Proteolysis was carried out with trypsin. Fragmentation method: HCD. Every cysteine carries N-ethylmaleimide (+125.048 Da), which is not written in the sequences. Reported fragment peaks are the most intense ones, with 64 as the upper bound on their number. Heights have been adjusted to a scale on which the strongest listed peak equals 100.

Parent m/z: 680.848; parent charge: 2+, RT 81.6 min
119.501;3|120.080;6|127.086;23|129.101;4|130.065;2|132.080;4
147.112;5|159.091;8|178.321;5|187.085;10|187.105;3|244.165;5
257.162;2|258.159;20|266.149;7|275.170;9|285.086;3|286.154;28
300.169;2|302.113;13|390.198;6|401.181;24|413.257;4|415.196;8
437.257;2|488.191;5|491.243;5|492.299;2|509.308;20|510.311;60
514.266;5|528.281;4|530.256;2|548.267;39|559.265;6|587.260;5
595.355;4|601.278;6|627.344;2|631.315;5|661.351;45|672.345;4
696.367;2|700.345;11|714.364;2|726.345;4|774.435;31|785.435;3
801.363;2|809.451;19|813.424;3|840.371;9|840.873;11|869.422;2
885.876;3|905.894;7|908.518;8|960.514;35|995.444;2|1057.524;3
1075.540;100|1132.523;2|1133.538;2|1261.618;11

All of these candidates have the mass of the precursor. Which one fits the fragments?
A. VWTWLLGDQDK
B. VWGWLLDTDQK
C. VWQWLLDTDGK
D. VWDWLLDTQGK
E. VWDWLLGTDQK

(E)

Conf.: near certain, 99%
Peaks accounted for: y1-H2O = 129.101, y1 = 147.112, imm. W = 159.091, y2-H2O = 257.162, a2 = 258.159, y2 = 275.170, b2 = 286.154, int. WL = 300.169, int. WD = 302.113, y3 = 390.198, b3 = 401.181, int. WLL = 413.257, int. DWL = 415.196, int. WDW = 488.191, y4 = 491.243, int. DWLL = 528.281, y5-H2O = 530.256, y5 = 548.267, a4 = 559.265, b4 = 587.260, int. WDWL = 601.278, y10++ = 631.315, y6 = 661.351, a5 = 672.345, b5 = 700.345, y7 = 774.435, a6 = 785.435, b6 = 813.424, y8 = 960.514, y9-H2O = 1057.524, y9 = 1075.540, y10 = 1261.618